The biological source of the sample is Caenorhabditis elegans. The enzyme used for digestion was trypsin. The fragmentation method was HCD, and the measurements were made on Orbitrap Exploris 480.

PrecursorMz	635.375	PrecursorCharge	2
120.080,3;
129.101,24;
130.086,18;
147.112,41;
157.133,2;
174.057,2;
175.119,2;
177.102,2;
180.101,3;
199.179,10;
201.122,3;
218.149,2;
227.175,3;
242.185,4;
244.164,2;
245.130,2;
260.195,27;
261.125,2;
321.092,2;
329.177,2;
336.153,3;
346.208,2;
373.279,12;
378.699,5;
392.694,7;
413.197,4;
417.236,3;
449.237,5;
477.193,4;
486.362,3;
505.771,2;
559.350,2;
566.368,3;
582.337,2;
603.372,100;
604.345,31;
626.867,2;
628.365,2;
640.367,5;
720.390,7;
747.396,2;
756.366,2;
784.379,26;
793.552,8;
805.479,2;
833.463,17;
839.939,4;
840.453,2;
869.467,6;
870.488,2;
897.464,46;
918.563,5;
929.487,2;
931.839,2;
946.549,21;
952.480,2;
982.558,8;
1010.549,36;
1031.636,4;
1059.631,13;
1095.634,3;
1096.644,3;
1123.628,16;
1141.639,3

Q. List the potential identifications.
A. (ac)-MM(ox)RPPIILLK, probability 85%; (ac)-M(ox)MRPPIILLK, probability 15%

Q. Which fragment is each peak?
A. prec-CH4SO^2 (603.37); b7 (897.46); y1 (147.11); b8 (1010.55); y2 (260.20); b6 (784.38); y1-H2O (129.10); b8-CH4SO (946.55); y1-NH3 (130.09); b7-CH4SO (833.46); b9 (1123.63); b9-CH4SO (1059.63); y3 (373.28); internal II-CO (199.18); y7 (793.55); a8 (982.56); b6^2 (392.69); a7 (869.47); b7^2 (449.24); y2-H2O (242.19); b3-CH4SO (413.20); b3 (477.19); y4 (486.36); a9 M+1 (1096.64); internal II (227.18); a9 (1095.63); b5^2 (336.15); b2 (321.09); b1 (174.06); b8^2 (505.77)

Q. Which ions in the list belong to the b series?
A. b1, b2, b3, b5, b6, b7, b8 and b9.

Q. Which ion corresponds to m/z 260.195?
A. The ion observed at m/z 260.195 is y2. It represents the last 2 residues (LK), charge 1+.

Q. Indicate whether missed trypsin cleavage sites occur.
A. No missed cleavages.

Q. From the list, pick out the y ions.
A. y1, y2, y3, y4 and y7.